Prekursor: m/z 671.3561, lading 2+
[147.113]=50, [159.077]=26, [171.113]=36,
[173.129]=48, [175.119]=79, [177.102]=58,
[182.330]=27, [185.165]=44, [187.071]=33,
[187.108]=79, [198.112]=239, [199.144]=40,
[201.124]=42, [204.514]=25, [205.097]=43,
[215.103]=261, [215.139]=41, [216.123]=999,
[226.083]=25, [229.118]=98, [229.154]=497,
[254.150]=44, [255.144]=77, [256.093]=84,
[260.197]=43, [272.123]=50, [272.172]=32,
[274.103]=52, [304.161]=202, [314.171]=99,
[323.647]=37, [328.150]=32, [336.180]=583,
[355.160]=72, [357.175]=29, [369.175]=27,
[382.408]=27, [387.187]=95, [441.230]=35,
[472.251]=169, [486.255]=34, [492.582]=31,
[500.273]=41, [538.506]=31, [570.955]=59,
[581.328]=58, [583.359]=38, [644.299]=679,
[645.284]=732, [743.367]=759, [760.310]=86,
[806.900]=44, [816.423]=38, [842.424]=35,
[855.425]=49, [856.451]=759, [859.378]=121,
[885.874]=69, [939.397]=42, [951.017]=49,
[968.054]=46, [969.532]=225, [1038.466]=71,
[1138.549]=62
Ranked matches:
* VDGTLLVGDEAPR (prob. 0.99)
Modified residues: none; Precursor mass error: +3.0 ppm; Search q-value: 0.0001; Source protein: Chromodomain-helicase-DNA-binding protein 8 (Chd8, Q09XV5); Organism: Mus musculus; Precursor neutral mass: 1340.698 Da
Labelled peaks:
| m/z | ion |
|---|---|
| 175.119 | y1 |
| 187.108 | a2 |
| 215.103 | b2 |
| 255.144 | y2-NH3 |
| 256.093 | DGT-H2O internal |
| 272.123 | b3 |
| 272.172 | y2 |
| 274.103 | DGT internal |
| 355.160 | b4-H2O |
| 387.187 | DGTL internal |
| 472.251 | y4 |
| 486.255 | b5 |
| 581.328 | b6-H2O |
| 644.299 | y6 |
| 743.367 | y7 |
| 856.451 | y8 |
| 969.532 | y9 |

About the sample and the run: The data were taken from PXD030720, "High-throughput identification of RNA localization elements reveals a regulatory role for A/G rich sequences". This one is from Mus musculus. Sample details: material: RNA pull-down eluate from differentiated neuronal cell lysate; extract: desthiobiotinylated RNA affinity purification. Protease used: trypsin. Acquired on Q Exactive HF. Multiply charged fragments may be listed at their singly charged m/z, since the data were charge-deconvoluted.